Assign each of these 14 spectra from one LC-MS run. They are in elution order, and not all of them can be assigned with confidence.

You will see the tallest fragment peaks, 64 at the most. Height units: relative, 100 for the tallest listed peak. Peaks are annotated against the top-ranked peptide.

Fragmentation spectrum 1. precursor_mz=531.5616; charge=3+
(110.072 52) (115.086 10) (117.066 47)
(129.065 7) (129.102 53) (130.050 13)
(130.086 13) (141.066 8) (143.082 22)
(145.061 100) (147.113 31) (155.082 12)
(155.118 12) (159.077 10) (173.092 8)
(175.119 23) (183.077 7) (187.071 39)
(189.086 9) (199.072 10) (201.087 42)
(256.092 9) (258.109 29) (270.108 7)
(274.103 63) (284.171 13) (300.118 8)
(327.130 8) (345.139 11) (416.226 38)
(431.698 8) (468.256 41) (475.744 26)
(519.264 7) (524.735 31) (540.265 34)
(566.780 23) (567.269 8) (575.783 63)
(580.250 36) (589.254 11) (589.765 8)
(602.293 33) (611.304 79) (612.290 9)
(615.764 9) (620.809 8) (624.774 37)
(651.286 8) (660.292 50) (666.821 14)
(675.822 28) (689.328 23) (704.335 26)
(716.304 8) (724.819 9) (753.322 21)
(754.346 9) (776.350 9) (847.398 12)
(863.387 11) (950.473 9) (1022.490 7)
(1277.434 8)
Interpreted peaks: 147.113: y1 +K, 284.171: y2 +H, 468.256: y4 +PS, 431.698: y7^2 +ARS[Phospho], 524.735: y9^2 +GE, 589.254: y10^2 +E, 624.774: y11^2 +A, 660.292: y12^2 +A, 724.819: y13^2 +E, 753.322: y14^2 +G, 145.061: b2 +SG, 274.103: b3 +E, 345.139: b4 +A, 129.102: y1-H2O, 130.086: y1-NH3, 950.473: y9-H3PO4, 475.744: y9-H3PO4^2, 540.265: y10-H3PO4^2, 580.250: y10-H2O^2, 575.783: y11-H3PO4^2, 615.764: y11-H2O^2, 611.304: y12-H3PO4^2, 651.286: y12-H2O^2, 675.822: y13-H3PO4^2, 716.304: y13-NH3^2, 704.335: y14-H3PO4^2, 256.092: b3-H2O, 327.130: b4-H2O, 117.066: a2, 115.086: int(AA-CO), 143.082: int(AA), 159.077: int(GE-CO), 173.092: int(EA-CO), 183.077: int(EA-H2O), 187.071: int(GE), 201.087: int(EA), 258.109: int(GEA), 110.072: H immonium
Best match: SGEAAEGEARS[Phospho]PSHK
Confidence: 95%

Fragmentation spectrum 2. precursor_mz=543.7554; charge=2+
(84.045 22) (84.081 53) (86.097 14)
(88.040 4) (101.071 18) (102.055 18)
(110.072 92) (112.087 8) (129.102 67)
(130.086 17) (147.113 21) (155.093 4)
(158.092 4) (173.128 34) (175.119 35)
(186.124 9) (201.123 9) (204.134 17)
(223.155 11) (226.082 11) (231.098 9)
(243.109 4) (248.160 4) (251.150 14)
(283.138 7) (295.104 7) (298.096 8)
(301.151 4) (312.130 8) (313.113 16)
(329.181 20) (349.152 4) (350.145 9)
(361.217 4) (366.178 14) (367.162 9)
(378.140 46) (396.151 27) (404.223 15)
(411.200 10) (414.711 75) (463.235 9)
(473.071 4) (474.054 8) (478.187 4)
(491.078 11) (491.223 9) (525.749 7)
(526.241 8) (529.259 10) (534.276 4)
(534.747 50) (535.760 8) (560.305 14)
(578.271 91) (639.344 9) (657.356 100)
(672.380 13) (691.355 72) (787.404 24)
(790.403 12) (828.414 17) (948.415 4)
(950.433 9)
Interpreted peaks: 175.119: y1 +R, 404.223: y3 +TQ, 578.271: y4 +C[Propionamide], 691.355: y5 +L, 828.414: y6 +H, 414.711: y6^2, 396.151: b3 +EEH, 158.092: y1-NH3, 378.140: b3-H2O, 491.223: b4-H2O, 102.055: a1, 231.098: a2, 534.747: precursor-H2O^2, 223.155: int(HL-CO), 251.150: int(HL), 526.241: int(HLC[Propionamide]T), 84.045: E-H2O immonium, 86.097: L/I immonium, 101.071: Q immonium, 110.072: H immonium, 112.087: R-NH3 immonium
Best match: EEHLC[Propionamide]TQR
Confidence: 90%

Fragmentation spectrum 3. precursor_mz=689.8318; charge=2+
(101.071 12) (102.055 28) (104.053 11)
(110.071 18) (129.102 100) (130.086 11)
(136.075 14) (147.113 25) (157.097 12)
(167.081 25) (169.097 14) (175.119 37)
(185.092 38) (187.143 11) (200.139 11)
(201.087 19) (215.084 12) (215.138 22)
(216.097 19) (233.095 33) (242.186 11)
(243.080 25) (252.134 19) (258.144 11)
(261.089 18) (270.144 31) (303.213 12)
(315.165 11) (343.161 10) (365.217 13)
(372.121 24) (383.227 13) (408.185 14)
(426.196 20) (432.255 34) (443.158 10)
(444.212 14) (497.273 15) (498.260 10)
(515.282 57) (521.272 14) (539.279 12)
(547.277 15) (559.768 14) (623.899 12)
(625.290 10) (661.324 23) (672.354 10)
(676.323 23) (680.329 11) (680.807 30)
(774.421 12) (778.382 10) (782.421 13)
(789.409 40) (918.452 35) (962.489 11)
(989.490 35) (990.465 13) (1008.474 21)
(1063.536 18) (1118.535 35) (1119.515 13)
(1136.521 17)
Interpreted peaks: 147.113: y1 +K, 661.324: y7, 962.489: y10 +STI, 1063.536: y11 +T, 185.092: b2 +PS, 129.102: y1-H2O, 130.086: y1-NH3, 315.165: y3-NH3, 167.081: b2-H2O, 157.097: a2, 101.071: Q immonium, 104.053: M immonium
Best match: PSMTSTIGSNAQGK
Confidence: 85%

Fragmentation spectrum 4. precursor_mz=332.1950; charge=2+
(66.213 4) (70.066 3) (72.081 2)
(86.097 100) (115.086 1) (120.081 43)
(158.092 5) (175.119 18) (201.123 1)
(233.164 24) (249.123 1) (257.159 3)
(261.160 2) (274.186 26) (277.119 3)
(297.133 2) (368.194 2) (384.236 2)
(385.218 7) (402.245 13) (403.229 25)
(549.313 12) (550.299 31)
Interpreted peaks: none
Best match: unidentified

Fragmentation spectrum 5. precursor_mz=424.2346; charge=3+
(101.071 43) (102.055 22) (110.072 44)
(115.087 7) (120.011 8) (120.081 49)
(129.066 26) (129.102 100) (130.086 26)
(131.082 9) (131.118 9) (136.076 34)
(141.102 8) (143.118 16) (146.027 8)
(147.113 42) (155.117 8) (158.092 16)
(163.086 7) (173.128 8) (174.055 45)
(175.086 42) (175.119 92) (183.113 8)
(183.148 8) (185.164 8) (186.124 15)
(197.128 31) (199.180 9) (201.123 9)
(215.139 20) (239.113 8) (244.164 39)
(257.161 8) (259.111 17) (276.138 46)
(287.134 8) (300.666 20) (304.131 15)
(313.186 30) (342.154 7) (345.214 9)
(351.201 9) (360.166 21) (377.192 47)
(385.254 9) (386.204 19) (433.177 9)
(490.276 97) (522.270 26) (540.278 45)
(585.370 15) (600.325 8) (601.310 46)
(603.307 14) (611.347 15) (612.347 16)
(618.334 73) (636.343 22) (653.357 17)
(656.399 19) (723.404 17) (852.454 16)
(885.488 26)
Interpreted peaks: 175.119: y1 +R, 377.192: y2 +W[Oxidation], 490.276: y3 +I, 618.334: y4 +Q, 885.488: y7 +PGL, 600.325: y10^2 +GKE, 129.066: b2 +AG, 257.161: b3 +K, 386.204: b4 +E, 540.278: b6 +PG, 653.357: b7 +L, 158.092: y1-NH3, 360.166: y2-NH3, 601.310: y4-NH3, 120.081: b3-H2O^2, 522.270: b6-H2O, 636.343: b7-NH3, 101.071: a2, 186.124: int(GK), 102.055: E immonium
Best match: AGKEPGLQIW[Oxidation]R
Confidence: 90%

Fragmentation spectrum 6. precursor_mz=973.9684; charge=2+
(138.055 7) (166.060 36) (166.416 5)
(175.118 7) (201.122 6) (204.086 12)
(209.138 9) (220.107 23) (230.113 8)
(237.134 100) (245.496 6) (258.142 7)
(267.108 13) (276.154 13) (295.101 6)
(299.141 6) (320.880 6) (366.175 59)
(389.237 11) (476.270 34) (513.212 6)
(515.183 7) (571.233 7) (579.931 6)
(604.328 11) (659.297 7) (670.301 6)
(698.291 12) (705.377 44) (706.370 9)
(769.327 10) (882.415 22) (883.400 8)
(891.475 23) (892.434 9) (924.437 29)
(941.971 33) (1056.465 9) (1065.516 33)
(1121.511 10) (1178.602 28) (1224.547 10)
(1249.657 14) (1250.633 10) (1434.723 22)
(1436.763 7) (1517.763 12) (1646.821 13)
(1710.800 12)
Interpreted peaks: 276.154: y2 +EK, 389.237: y3 +L, 476.270: y4 +S, 604.328: y5 +Q, 705.377: y6 +T, 891.475: y8 +SV, 1065.516: y9 +C[Propionamide], 1178.602: y10 +L, 1249.657: y11 +A, 1434.723: y13 +GQ, 1710.800: y15 +EM[Oxidation], 924.437: y16^2 +H, 237.134: b2 +VH, 366.175: b3 +E, 513.212: b4 +M[Oxidation], 698.291: b6 +GQ, 769.327: b7 +A, 882.415: b8 +L, 1056.465: b9 +C[Propionamide], 258.142: y2-H2O, 1517.763: y14-CH4SO, 892.434: y16-CH4SO^2, 1224.547: b11-H2O, 209.138: a2, 941.971: precursor-CH4SO^2, 201.122: int(VT), 230.113: int(TQ), 267.108: int(HE)
Best match: VHEM[Oxidation]GQALC[Propionamide]SVTQSLEK
Confidence: 90%

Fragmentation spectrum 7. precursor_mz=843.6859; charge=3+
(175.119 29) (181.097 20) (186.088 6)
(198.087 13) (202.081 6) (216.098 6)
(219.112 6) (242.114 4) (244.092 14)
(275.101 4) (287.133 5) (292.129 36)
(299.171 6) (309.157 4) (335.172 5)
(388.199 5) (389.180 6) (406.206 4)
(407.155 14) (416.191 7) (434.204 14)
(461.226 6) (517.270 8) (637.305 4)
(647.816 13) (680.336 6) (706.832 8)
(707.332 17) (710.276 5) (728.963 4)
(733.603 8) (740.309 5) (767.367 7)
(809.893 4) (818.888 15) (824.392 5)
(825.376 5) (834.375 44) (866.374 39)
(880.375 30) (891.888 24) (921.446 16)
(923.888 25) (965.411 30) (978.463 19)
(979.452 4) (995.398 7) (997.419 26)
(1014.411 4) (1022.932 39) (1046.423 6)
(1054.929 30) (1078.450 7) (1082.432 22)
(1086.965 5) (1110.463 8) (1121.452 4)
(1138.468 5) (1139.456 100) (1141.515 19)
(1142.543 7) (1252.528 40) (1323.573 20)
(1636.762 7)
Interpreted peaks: 175.119: y1 +R, 517.270: y5, 680.336: y6 +Y, 767.367: y7 +S, 824.392: y8 +G, 921.446: y9 +P, 461.226: y9^2, 978.463: y10 +G, 1141.515: y11 +Y, 706.832: y13^2 +RD, 866.374: y16^2 +GM[Oxidation]D, 923.888: y17^2 +N[Deamidated], 997.419: y18^2 +F, 1054.929: y19^2 +D, 292.129: b3 +GAY, 834.375: y16-CH4SO^2, 891.888: y17-CH4SO^2, 1022.932: y19-CH4SO^2, 1046.423: y19-NH3^2, 1110.463: y20-NH3^2, 242.114: int(PGS), 407.155: int(YQD), 707.332: y13^2+i
Best match: GAYQDFN[Deamidated]GM[Oxidation]DRDYGPGSYGGLDR via the M+1 peak
Confidence: 90%

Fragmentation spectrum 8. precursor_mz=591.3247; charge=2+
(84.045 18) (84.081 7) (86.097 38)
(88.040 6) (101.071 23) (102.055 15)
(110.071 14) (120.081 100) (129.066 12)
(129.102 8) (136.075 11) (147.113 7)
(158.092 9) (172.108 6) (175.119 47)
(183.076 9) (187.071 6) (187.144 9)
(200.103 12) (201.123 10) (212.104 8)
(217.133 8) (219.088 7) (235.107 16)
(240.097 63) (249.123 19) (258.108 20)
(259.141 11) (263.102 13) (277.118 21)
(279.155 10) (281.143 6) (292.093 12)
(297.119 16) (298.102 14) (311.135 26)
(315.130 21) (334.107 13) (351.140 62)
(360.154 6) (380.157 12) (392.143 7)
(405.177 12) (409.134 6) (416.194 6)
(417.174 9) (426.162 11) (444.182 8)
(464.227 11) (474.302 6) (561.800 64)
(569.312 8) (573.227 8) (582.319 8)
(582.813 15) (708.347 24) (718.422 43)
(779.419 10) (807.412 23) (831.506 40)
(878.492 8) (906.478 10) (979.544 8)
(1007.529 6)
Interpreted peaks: 175.119: y1 +R, 474.302: y4 +VVT, 718.422: y6 +PF, 831.506: y7 +L, 351.140: b3 +RGD[Cation:Na], 464.227: b4 +L, 281.143: b5^2 +P, 708.347: b6 +F, 807.412: b7 +V, 906.478: b8 +V, 1007.529: b9 +T, 158.092: y1-NH3, 259.141: y2-NH3, 334.107: b3-NH3, 779.419: a7, 878.492: a8, 582.319: precursor-H2O^2, 582.813: precursor-NH3^2, 201.123: int(VT), 405.177: int(GD[Cation:Na]LP), 86.097: L/I immonium, 120.081: F immonium
Best match: RGDLPFVVTR + a sodium ion in place of a proton (+21.982 Da) (site open)
Confidence: 90%

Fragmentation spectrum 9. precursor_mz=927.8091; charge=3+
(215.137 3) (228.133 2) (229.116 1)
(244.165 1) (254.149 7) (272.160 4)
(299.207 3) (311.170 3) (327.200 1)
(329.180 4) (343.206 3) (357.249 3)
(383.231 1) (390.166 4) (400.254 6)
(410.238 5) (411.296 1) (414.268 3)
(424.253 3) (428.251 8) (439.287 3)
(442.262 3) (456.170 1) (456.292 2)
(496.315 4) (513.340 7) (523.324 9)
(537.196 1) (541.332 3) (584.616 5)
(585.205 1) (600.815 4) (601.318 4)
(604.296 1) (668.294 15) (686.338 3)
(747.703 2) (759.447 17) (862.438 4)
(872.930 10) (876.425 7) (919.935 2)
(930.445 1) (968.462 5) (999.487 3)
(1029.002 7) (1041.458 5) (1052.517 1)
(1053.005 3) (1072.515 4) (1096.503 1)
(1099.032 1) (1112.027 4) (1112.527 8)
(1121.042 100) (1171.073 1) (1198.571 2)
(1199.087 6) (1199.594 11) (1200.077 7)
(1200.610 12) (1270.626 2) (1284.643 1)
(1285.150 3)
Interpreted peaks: 1200.610: y10, 600.815: y10^2, 872.930: y16^2, 1029.002: y19^2 +PTN, 1072.515: y20^2 +S, 1121.042: y21^2 +P, 1199.087: y23^2 +GV, 215.137: b2 +LT, 272.160: b3 +G, 442.262: b5 +LG, 541.332: b6 +V, 1112.027: y21-H2O^2, 1112.527: y21-NH3^2, 254.149: b3-H2O, 424.253: b5-H2O, 523.324: b6-H2O, 1052.517: b22-NH3^2, 244.165: a3, 414.268: a5, 513.340: a6, 228.133: int(LN), 311.170: int(TLN-H2O), 327.200: int(GLGV), 329.180: int(TLN), 601.318: y10^2+i, 1199.594: y23^2+i
Best match: LTGLGVPSPTNPFGAGDQGRPTLNQMR
Confidence: 90%

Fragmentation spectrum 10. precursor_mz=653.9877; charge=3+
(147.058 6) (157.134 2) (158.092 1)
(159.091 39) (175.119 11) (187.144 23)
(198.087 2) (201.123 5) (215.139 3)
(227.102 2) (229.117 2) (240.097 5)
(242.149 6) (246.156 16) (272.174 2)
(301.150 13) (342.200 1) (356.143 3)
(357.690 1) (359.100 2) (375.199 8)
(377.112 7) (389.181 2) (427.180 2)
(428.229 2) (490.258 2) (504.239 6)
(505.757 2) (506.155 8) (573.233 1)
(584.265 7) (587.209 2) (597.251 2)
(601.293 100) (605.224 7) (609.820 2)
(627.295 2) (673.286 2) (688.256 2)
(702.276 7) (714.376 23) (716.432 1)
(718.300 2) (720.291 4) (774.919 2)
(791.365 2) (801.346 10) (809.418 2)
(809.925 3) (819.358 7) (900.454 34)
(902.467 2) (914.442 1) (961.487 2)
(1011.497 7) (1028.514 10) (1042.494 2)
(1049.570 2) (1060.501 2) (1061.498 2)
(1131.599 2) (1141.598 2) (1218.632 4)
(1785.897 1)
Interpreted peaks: 175.119: y1 +R, 246.156: y2 +A, 375.199: y3 +E, 504.239: y4 +E, 601.293: y5 +P, 301.150: y5^2, 714.376: y6 +L, 357.690: y6^2, 900.454: y7 +W, 1028.514: y8 +Q, 1141.598: y9 +L, 215.139: b2 +TI, 389.181: b3 +C[Propionamide], 720.291: b6 +SDE, 819.358: b7 +V, 1060.501: b9 +LQ, 158.092: y1-NH3, 584.265: y5-NH3, 1011.497: y8-NH3, 505.757: y8-H2O^2, 573.233: b5-H2O, 702.276: b6-H2O, 801.346: b7-H2O, 1042.494: b9-H2O, 187.144: a2, 201.123: int(EV-CO), 227.102: int(PE), 229.117: int(EV), 242.149: int(LQ), 342.200: int(EVL), 356.143: int(PEE), 359.100: int(C[Propionamide]SD-H2O), 377.112: int(C[Propionamide]SD), 427.180: int(PEEA), 428.229: int(LQW), 506.155: int(C[Propionamide]SDE), 159.091: W immonium, 1061.498: b9+i
Best match: TIC[Propionamide]SDEVLQWLPEEAR
Confidence: 90%

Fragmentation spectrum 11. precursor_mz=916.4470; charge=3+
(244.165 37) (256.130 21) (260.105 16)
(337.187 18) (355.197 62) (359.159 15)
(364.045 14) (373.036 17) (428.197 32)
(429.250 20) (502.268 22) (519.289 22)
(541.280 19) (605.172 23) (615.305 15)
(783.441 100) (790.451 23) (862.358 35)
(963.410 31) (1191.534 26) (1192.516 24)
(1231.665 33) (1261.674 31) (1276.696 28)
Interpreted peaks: 244.165: y2 +PK, 862.358: y7, 963.410: y8 +T, 1191.534: y10 +DL, 260.105: b3 +AMG, 355.197: y3-H2O, 541.280: b6-H2O
Best match: AMGISVPSPIVGNSFVDLTGE[Methyl]C[Carbamidomethyl]EEPK
Confidence: 15%
Lower-ranked matches: AMGISVPSPIVGNSFVDLTGEC[Carbamidomethyl]E[Methyl]EPK 15%; AMGISVPSPIVGNSFVDLTGEC[Carbamidomethyl]EE[Methyl]PK 5%
Too few site-determining ions to place the modification firmly.

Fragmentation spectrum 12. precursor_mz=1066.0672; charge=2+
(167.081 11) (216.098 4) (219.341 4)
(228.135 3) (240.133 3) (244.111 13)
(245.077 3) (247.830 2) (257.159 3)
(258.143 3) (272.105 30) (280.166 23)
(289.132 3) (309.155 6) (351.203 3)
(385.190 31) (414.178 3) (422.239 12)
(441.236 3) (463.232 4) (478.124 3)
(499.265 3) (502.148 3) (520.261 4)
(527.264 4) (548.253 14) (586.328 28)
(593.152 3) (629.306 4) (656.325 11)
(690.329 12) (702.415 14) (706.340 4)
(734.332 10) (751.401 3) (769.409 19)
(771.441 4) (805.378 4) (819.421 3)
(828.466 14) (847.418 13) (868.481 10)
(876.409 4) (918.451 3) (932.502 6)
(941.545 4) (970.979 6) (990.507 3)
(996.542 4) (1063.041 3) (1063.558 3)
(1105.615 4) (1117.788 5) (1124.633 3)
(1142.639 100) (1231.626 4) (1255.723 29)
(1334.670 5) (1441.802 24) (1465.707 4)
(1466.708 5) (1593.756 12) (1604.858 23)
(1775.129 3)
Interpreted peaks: 702.415: y6, 932.502: y8 +TE, 1142.639: y10 +PL, 1255.723: y11 +L, 1441.802: y12 +W, 1604.858: y13 +Y, 240.133: b3 +AAP, 414.178: b4 +C[Propionamide], 527.264: b5 +I, 690.329: b6 +Y, 876.409: b7 +W, 257.159: y2-H2O, 258.143: y2-NH3, 1124.633: y10-H2O, 499.265: a5, 385.190: int(PC[Propionamide]I), 441.236: int(PLTE), 463.232: int(IYW), 548.253: int(PC[Propionamide]IY), 656.325: int(PLTESQ), 734.332: int(PC[Propionamide]IYW), 847.418: int(PC[Propionamide]IYWL)
Best match: AAPC[Propionamide]IYWLPLTESQIVQK
Confidence: 40%

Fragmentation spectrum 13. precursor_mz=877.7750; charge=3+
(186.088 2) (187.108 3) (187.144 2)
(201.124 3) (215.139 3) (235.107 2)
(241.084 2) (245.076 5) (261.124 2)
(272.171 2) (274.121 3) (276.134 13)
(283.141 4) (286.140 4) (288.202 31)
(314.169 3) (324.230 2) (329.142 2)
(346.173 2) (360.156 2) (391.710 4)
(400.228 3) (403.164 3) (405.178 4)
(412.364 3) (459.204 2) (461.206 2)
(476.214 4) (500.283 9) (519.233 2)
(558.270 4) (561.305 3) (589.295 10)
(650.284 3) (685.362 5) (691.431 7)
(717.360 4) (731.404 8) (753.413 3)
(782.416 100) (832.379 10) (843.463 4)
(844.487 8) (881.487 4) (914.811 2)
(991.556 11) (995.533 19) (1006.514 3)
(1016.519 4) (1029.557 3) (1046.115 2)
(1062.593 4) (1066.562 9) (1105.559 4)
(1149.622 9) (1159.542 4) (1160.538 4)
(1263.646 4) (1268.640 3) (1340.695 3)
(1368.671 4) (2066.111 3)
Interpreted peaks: 288.202: y2 +LR, 500.283: y4 +PD, 685.362: y6 +GQ, 782.416: y7 +P, 391.710: y7^2, 881.487: y8 +V, 995.533: y9 +N, 1066.562: y10 +A, 276.134: b2 +FQ, 405.178: b3 +E, 476.214: b4 +A, 589.295: b5 +L, 717.360: b6 +Q, 832.379: b7 +D, 1159.542: b10-H2O, 1160.538: b10-NH3, 561.305: a5, 186.088: int(AN), 187.144: int(TL-CO), 215.139: int(TL), 274.121: int(LC[Carbamidomethyl]), 283.141: int(PGQ), 314.169: int(EAL), 360.156: int(DPF), 459.204: int(C[Carbamidomethyl]LAN), 461.206: int(DPFT)
Best match: FQEALQDPFTLC[Carbamidomethyl]LANVPGQPDLR via the M+2 peak
Confidence: 99%

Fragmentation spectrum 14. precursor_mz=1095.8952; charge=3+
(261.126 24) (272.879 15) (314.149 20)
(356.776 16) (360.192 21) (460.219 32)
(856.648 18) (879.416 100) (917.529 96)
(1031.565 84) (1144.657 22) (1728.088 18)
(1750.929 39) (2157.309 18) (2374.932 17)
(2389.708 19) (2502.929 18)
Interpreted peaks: 917.529: y9, 1031.565: y10 +N, 1144.657: y11 +I, 1750.929: y16, 261.126: b2 +M[Oxidation]L, 360.192: b3 +V, 460.219: int(PAQY)
Best match: M[Oxidation]LVTFPAQYPNNAAPSFQFINPTTITSAVK via the M+1 peak
Confidence: 60%

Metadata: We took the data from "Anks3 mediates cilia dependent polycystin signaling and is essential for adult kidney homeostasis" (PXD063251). Material from Mus musculus was analysed. Anti-Anks3 immunoprecipitation with Protein G magnetic beads; SDS-PAGE, 75 kDa band excised, in-gel reduction, alkylation and trypsin digestion; nanoACQUITY C18 nanoLC, Orbitrap HCD MS/MS, label-free quantitation, triplicate injections. Digest: trypsin. MS instrument: Q Exactive Plus.